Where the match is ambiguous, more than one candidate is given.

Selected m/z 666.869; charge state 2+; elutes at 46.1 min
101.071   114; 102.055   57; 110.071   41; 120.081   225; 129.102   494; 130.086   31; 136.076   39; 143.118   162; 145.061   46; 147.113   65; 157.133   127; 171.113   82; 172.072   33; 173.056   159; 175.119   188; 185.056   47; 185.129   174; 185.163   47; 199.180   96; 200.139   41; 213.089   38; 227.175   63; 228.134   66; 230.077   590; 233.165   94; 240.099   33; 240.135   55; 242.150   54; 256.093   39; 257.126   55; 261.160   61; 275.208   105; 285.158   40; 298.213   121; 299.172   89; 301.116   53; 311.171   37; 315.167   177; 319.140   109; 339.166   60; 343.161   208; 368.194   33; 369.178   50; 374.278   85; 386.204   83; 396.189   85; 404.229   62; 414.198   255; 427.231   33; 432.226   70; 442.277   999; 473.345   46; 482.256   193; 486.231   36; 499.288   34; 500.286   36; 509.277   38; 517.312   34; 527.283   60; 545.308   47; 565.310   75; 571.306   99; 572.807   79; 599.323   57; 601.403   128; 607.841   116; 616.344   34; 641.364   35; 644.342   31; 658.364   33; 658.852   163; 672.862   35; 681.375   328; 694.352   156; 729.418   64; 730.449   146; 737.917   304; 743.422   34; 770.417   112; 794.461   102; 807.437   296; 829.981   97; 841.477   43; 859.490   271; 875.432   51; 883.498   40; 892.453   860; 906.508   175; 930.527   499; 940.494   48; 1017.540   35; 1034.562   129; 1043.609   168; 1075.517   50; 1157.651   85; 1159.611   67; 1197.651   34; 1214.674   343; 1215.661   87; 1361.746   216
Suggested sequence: GLQQVIENYLR
Conf.: 0.90
PTMs: none
Elemental formula: C59H97N17O18
Matched intensity: 15%
Bond coverage: 7 of 10
Species: Akkermansia muciniphila
Observed mass: 1331.723 Da
Fragment ions: y1 at 175.119; y4 at 565.310; y5 at 694.352; y6 at 807.437; y7 at 906.508; y8 at 1034.562; b2 at 171.113; b3 at 299.172; b4 at 427.231; y5-NH3^2+ at 339.166; y8-NH3 at 1017.540; y9-H2O^2+ at 572.807; b5-NH3 at 509.277; a2 at 143.118; Imm-Q at 101.071; Imm-E at 102.055; Imm-Y at 136.076
Probable second peptide in the scan: DGGLAILFGNLAEEGAVVKK (3+), giving y1 at 147.113; b2 at 173.056; b3 at 230.077; y2 at 275.208; b4 at 343.161; y3 at 374.278; b5 at 414.198; y4 at 473.345; b6 at 527.283; y6 at 601.403; y7 at 730.449; y8 at 859.490; y9 at 930.527; y10 at 1043.609; y11 at 1157.651; y12 at 1214.674; y13 at 1361.746

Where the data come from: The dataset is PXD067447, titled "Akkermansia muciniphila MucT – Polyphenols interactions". The biological material was derived from Akkermansia muciniphila ATCC BAA-835. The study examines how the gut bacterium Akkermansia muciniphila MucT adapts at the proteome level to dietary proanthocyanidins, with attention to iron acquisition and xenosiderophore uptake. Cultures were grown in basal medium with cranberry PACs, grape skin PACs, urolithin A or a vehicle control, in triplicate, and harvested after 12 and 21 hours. Sample details: strain: MucT (ATCC BAA-835); material: cells; medium: basal medium; treatment: vehicle control; time: 21 h. Protease: trypsin. Recorded with HCD fragmentation (instrument: Orbitrap Exploris 480).